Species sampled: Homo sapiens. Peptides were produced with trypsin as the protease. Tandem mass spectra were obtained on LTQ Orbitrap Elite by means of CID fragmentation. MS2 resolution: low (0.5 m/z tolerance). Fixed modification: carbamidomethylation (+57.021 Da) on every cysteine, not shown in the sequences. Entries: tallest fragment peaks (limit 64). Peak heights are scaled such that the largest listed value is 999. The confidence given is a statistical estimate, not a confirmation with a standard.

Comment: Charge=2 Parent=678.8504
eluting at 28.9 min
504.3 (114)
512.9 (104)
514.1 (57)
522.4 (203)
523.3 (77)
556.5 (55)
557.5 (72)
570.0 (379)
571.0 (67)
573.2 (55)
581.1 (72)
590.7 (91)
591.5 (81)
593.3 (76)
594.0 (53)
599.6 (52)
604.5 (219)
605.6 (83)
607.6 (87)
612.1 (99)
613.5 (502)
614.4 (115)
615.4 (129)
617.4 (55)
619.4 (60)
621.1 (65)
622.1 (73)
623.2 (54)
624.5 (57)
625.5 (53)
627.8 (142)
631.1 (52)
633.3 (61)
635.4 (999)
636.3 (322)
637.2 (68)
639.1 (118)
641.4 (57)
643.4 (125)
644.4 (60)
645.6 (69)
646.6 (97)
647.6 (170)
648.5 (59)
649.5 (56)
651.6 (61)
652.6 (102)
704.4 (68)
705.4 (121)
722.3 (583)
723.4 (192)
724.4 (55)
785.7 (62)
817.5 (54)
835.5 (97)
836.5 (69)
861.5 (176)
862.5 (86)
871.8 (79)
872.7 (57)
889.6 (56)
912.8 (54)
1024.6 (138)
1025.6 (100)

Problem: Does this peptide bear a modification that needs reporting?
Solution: No modification to report.

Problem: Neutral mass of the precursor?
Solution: The neutral mass is 1355.686 Da, from (m/z − 1.00728) × 2.

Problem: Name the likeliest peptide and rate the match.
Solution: LRHDLPEYNSL - 0.99

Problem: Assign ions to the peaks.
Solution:
- 635.4: b5
- 722.3: y6
- 613.5: b10^2 or y10-H2O^2
- 570.0: b9^2
- 636.3: b5 13C
- 522.4: b4
- 723.4: y6 13C
- 861.5: b7
- 1024.6: b8
- 705.4: y6-NH3
- 504.3: b4-H2O
- 512.9: b8^2
- 1025.6: b8 13C
- 835.5: y7
- 862.5: b7 13C
- 523.3: b4 13C
- 617.4: b5-H2O
- 817.5: y7-H2O